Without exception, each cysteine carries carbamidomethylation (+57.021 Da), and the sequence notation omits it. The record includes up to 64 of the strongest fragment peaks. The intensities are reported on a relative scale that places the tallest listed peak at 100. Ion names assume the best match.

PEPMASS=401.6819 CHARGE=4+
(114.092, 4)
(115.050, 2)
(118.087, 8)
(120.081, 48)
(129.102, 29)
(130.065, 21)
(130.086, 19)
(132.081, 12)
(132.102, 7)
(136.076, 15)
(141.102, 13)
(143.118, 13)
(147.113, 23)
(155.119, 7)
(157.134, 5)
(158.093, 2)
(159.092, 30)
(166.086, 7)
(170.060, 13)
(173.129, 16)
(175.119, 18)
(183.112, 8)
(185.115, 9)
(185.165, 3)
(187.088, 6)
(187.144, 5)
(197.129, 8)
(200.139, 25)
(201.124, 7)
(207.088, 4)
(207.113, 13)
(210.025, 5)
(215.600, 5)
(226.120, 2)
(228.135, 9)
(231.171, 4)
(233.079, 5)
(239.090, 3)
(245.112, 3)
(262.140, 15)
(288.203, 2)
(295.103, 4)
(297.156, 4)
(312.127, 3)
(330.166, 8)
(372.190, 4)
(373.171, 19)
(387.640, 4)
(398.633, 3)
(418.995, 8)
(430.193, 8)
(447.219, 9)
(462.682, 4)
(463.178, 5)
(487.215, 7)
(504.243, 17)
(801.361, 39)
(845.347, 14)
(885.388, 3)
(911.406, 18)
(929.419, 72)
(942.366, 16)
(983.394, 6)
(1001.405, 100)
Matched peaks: y1 147.113 | y2 262.140 | y4 447.219 | y5 504.243 | y8 942.366 | b2 228.135 | b8 1001.405 | y1-H2O 129.102 | y1-NH3 130.086 | y2-NH3 245.112 | y3-H2O 372.190 | y3-NH3 373.171 | y3-NH3^2 187.088 | y4-NH3 430.193 | y4-NH3^2 215.600 | y5-NH3 487.215 | y8-H2O^2 462.682 | y8-NH3^2 463.178 | b3-H2O 297.156 | b8-H2O 983.394 | a2 200.139 | GG internal 115.050 | IS-CO internal 173.129 | IS-H2O internal 183.112 | IS internal 201.124 | immonium F 120.081 | immonium W 159.092
Suggested sequence: NISFTVWDVGGQDK with a calcium ion in place of two protons (+37.947 Da); the site is not settled
Probability: 90%
Neutral mass: 1602.698 Da

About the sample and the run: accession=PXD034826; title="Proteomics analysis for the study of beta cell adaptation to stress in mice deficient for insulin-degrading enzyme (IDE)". The sample comes from Mus musculus. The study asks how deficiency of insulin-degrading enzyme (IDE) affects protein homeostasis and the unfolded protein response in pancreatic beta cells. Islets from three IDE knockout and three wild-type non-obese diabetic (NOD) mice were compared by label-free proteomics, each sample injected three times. enzyme=trypsin. Instrument = timsTOF. Where isotope peaks gave a fragment's charge, it was converted to its singly charged m/z.